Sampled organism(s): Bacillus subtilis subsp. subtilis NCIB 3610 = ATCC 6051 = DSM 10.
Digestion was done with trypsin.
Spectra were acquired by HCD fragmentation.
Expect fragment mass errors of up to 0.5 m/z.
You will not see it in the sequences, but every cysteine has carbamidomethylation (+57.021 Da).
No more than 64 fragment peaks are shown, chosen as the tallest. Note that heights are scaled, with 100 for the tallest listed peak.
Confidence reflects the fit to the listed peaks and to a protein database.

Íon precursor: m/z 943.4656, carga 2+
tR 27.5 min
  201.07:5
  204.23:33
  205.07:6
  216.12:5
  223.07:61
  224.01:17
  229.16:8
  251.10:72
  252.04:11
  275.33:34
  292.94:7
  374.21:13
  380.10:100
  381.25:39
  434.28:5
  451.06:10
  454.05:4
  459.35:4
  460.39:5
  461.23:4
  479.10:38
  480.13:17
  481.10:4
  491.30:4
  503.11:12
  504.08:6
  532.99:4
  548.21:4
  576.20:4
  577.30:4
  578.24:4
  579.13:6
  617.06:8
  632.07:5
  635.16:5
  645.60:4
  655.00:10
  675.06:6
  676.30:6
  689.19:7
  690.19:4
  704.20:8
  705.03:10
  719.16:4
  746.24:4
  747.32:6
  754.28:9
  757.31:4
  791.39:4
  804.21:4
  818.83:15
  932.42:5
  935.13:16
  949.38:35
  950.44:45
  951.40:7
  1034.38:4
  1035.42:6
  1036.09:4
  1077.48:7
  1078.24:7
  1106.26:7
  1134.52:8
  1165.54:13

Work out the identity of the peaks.
204.23: y2 +GK
275.33: y3 +A
374.21: y4 +V
503.11: y5 +E
689.19: y7 +GE
949.38: y9 +PY
1077.48: y10 +K
655.00: y13^2+ +GSS
754.28: y15^2+ +VV
818.83: y16^2+ +E
251.10: b2 +SY
380.10: b3 +E
479.10: b4 +V
635.16: b6 +VG
1034.38: b10
932.42: y9-17
791.39: b8-18
223.07: a2
451.06: a4

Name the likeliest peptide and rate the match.
SYEVVGSSKPYGEEVAGK
Match probability: 0.99

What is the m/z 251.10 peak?
Peak m/z 251.10 -> b2: the first 2 residues (SY), charge 1+.

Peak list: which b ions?
b2, b3, b4, b6 and b10.